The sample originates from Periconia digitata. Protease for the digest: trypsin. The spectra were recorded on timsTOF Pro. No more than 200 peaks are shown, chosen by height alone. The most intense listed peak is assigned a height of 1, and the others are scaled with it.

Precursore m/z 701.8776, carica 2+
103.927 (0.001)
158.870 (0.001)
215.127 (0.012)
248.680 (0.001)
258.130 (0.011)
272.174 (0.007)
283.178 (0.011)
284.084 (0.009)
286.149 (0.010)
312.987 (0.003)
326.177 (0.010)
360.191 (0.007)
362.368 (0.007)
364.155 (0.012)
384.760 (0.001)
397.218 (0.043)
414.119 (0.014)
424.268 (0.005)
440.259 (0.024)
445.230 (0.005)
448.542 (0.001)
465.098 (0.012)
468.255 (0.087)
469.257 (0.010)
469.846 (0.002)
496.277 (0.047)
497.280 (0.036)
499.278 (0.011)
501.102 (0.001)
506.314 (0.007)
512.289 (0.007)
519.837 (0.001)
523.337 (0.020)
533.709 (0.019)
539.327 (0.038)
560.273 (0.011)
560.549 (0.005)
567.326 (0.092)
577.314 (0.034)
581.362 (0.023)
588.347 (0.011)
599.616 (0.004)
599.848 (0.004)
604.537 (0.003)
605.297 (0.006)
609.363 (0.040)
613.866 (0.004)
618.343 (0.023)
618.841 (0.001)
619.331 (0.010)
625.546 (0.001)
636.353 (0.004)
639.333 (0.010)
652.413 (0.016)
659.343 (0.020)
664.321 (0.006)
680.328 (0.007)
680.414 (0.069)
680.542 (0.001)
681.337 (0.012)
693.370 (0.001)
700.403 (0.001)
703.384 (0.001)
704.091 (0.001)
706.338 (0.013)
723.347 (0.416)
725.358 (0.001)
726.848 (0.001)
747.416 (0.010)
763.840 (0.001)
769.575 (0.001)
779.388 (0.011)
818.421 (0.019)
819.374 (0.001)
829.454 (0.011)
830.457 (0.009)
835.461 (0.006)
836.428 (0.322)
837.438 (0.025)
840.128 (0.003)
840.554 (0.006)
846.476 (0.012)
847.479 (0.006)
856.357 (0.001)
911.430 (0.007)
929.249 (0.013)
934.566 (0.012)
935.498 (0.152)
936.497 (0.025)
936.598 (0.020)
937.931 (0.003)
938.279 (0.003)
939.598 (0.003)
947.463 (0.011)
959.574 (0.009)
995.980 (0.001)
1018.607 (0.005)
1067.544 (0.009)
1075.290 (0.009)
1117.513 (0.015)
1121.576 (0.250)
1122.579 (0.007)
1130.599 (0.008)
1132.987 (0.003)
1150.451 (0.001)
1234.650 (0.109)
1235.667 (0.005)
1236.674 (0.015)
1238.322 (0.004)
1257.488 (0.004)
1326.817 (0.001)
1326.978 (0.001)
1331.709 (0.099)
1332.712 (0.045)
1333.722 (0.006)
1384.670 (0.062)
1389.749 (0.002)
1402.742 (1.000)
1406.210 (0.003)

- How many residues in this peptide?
  Peptide length = 12 residues.

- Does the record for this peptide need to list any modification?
  No reportable modification.

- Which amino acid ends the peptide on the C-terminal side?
  Arginine, R.

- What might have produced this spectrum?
  APIWVLPEHQGR (confidence 99%)

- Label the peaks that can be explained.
  * 1402.742 = p
* 723.347 = y6
* 836.428 = y7
* 1121.576 = y9
* 935.498 = y8
* 1234.650 = y10
* 1331.709 = y11
* 567.326 = b5
* 468.255 = b4
* 680.414 = b6
* 1332.712 = y11 iso1
* 397.218 = internal PIW
* 539.327 = a5
* 577.314 = b10-H2O(2+)
* 936.497 = y8 iso1
* 837.438 = y7 iso1
* 440.259 = a4
* 818.421 = y7-H2O
* 652.413 = a6
* 469.257 = b4 iso1
* 1122.579 = y9 iso1
* 360.191 = y3
* 1333.722 = y11 iso2
* 693.370 = p-NH3(2+)

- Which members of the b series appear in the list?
  b4, b5 and b6.